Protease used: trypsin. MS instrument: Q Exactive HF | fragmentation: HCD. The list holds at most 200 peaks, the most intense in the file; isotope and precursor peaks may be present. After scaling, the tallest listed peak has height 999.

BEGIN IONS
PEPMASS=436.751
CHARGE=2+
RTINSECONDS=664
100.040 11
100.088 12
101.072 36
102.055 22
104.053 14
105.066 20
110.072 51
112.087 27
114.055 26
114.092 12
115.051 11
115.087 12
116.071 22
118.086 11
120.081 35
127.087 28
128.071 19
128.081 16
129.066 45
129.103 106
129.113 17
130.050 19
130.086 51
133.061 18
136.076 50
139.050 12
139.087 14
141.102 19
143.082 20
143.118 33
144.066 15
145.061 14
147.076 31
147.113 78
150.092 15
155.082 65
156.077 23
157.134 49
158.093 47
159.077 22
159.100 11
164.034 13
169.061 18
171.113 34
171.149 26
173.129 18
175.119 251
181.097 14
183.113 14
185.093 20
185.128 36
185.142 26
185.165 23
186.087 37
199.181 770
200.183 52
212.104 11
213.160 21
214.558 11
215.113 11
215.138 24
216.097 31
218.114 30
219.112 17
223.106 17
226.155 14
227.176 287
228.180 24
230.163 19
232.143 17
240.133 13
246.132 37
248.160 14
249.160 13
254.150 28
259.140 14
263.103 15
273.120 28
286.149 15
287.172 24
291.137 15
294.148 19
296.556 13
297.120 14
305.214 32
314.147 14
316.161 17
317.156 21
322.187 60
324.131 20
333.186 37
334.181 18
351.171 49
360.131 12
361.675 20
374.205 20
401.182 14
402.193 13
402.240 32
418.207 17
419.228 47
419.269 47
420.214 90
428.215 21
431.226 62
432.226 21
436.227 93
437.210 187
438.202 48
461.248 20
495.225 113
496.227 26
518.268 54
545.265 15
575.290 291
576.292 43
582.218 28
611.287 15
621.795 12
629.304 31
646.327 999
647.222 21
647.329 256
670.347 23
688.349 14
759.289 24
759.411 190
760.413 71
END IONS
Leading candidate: ILAGGQGTR
Confidence in the match: 99%
Not ruled out: none in contention
PTMs: none
Explained intensity: 57%
Backbone bonds with an ion: 7 of 8
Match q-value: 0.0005
Precursor neutral mass: 871.487 Da
Termini: one end was not made by the enzyme
Order taken from the database: G7-T8
Assignments: 101.072 immonium Q; 112.087 immonium R-NH3; 115.051 int(GG); 129.066 int(AG); 129.113 immonium R; 157.134 int(LA-CO); 158.093 y1-NH3; 159.077 int(GT); 175.119 y1; 185.128 int(LA); 186.087 int(GQ); 199.181 a2; 200.183 a2 13C; 227.176 b2; 228.180 b2 13C; 259.140 y2-NH3; 314.147 int(AGGQ); 316.161 y3-NH3; 333.186 y3; 461.248 y4; 518.268 y5; 575.290 y6; 576.292 y6 13C; 629.304 y7-NH3; 646.327 y7; 647.329 y7 13C; 759.411 y8; 760.413 y8 13C